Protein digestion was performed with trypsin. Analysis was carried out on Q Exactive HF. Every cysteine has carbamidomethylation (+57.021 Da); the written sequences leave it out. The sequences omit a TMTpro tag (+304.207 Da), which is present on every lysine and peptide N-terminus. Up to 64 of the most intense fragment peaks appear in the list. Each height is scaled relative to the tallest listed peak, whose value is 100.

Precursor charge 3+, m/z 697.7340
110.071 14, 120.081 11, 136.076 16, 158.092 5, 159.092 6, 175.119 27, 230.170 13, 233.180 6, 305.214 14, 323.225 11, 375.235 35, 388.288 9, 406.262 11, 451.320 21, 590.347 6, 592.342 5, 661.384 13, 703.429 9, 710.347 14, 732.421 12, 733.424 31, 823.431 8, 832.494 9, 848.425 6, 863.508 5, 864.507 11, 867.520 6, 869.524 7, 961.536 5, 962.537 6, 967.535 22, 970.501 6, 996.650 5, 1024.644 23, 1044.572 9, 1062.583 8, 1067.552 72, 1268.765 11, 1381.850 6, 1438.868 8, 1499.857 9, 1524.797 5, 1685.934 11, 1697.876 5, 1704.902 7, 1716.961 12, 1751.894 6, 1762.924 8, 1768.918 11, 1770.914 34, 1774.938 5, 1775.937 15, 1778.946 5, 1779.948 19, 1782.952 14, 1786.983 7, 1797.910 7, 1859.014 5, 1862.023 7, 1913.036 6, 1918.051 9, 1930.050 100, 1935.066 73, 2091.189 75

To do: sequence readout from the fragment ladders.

At charge 3+, a precursor m/z of 697.7340 gives a neutral mass of 2090.180 Da.

With water plus a proton (19.018) as the starting point, the y ladder from the C-terminus reads:
y1 175.119: +156.101 = R
y3 375.235: +200.116 = a gap, perhaps L/I + S, or T + V
y? 710.347: +335.112 = an unread stretch
y? 823.431: +113.084 = L/I
y? 970.501: +147.070 = F
y? 1067.552: +97.051 = P
y? 1499.857: +432.305 = K(+304.21)
y? 1685.934: +186.077 = W
The gap from the last y ion to the whole peptide (MH+) is 405.25, which corresponds to T with the terminal +304.21

Series: b; read from: N-terminus; start: a proton (1.007):
b1 406.262: +405.255 = T with the terminal +304.21
b2 592.342: +186.080 = W
b3 1024.644: +432.302 = K(+304.21)
b5 1268.765: +244.121 = a gap, perhaps F + P, or L/I + M
b6 1381.850: +113.085 = L/I
b7 1438.868: +57.018 = G
b9 1716.961: +278.093 = a gap, perhaps D + Y, or F + M, or M + M(+15.99)
Step from the last b ion to MH+ less water: 356.22 = an unread stretch

From these steps alone: TWKPFLG<278.093><200.116>R. L is written for L/I.

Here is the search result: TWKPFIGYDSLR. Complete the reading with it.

278.093 = YD (calculated 278.090)
200.116 = SL (calculated 200.116)
Its calculated mass is 2090.181 Da, and the precursor gives 2090.180.

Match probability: 0.99
Fragment ions: {"175.119": "y1", "375.235": "y3", "710.347": "y6", "823.431": "y7", "970.501": "y8", "1067.552": "y9", "1499.857": "y10", "1685.934": "y11", "406.262": "b1", "592.342": "b2", "1024.644": "b3", "1268.765": "b5", "1381.850": "b6", "1438.868": "b7", "1716.961": "b9", "158.092": "y1-NH3", "996.650": "a3", "2091.189": "parent", "863.508": "internal-WKPF", "120.081": "imm F", "136.076": "imm Y", "159.092": "imm W", "305.214": "tag ion"}